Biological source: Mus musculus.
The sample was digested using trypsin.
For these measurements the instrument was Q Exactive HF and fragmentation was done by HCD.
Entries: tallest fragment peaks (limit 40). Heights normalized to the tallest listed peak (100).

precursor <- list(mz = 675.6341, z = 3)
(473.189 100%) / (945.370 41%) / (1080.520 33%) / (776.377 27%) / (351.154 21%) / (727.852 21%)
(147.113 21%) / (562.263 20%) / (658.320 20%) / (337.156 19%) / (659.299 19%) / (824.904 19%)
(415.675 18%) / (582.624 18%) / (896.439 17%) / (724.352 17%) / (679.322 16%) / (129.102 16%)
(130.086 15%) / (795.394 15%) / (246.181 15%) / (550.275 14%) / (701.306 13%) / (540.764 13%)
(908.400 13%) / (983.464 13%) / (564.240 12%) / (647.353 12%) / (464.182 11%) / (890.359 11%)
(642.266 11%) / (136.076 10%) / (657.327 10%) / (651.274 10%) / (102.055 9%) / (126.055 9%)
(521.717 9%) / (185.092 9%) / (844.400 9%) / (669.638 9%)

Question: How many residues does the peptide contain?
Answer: It has 17 residues.

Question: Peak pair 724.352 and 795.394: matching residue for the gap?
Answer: The observed gap, 71.042, agrees with the residue mass of alanine (A), 71.037.

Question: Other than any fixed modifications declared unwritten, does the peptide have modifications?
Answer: No.

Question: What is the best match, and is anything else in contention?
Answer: YREDHEDPSTAYADEVK
Posterior probability: 99%

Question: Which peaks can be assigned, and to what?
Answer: imm E 102.055; y1-H2O 129.102; y1-NH3 130.086; imm Y 136.076; y1 147.113; int(PS) 185.092; y2 246.181; b5^2 351.154; b6^2 415.675; b7-H2O^2 464.182; b7^2 473.189; b8^2 521.717; y10^2 540.764; b4 564.240; b11-H2O^2 642.266; b11^2 651.274; b5 701.306; y6 724.352; y7 795.394; b15^2 890.359; y8 896.439; b7 945.370; y9 983.464; y10 1080.520

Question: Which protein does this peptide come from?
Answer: Ethanolamine-phosphate phospho-lyase (Etnppl, Q8BWU8), residues 178 to 194.

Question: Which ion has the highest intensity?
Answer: mz=473.189; ion=b7^2; description=the first 7 residues (YREDHED), charge 2+

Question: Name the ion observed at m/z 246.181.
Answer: At m/z 246.181: y2, corresponding to the last 2 residues (VK), charge 1+.

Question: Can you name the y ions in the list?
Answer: y1, y2, y6, y7, y8, y9 and y10.